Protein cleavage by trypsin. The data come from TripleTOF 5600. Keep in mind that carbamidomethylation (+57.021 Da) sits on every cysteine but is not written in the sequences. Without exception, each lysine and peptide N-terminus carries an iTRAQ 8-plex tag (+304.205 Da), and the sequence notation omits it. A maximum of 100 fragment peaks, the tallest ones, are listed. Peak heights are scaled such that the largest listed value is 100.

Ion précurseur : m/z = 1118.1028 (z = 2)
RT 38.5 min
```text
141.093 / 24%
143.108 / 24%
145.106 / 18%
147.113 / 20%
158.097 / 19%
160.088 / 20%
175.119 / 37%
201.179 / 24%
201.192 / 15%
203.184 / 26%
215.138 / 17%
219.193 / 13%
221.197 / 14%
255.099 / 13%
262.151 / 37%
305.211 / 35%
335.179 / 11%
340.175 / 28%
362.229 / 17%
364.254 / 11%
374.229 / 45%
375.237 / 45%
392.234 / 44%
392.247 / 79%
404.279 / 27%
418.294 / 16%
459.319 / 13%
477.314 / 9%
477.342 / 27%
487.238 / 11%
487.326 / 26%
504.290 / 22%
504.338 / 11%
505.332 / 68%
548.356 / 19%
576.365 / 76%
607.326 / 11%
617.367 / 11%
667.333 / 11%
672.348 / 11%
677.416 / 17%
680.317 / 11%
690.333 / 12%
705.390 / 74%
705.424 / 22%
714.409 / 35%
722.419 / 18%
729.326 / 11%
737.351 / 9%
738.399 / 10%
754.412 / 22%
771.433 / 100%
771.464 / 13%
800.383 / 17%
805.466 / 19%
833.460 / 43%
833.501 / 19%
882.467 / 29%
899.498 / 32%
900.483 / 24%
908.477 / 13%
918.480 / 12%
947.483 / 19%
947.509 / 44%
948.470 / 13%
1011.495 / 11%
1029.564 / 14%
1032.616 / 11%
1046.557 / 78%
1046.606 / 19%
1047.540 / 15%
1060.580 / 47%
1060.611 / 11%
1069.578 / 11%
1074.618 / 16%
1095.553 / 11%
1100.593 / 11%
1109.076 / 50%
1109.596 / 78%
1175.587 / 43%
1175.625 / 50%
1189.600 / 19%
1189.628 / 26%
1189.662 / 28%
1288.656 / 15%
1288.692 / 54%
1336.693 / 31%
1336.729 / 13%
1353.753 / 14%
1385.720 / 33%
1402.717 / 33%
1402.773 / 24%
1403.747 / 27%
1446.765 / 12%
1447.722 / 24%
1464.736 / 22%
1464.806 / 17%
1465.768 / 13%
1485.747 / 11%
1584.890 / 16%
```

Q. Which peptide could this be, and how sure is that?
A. SLAEQNLEFQGPLEISR
Confidence in the match: good, 90%

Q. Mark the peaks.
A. [(771.433, "y7"), (392.247, "b1"), (1109.596, "precursor-NH3++"), (1046.557, "y9"), (576.365, "b3"), (505.332, "b2"), (1288.692, "y11"), (1109.076, "precursor-H2O++"), (1060.580, "b7"), (375.237, "y3"), (947.509, "b6"), (1175.587, "y10"), (833.460, "b5"), (175.119, "y1"), (262.151, "y2"), (305.211, "cleaved tag"), (714.409, "y6"), (1385.720, "y12-NH3"), (1402.717, "y12"), (899.498, "y8"), (1336.693, "b9"), (882.467, "y8-NH3"), (477.342, "a2"), (487.326, "b2-H2O"), (1189.628, "b8"), (1447.722, "b10-NH3"), (754.412, "y7-NH3"), (1464.736, "b10"), (805.466, "a5"), (1446.765, "b10-H2O"), (364.254, "a1"), (617.367, "y5")]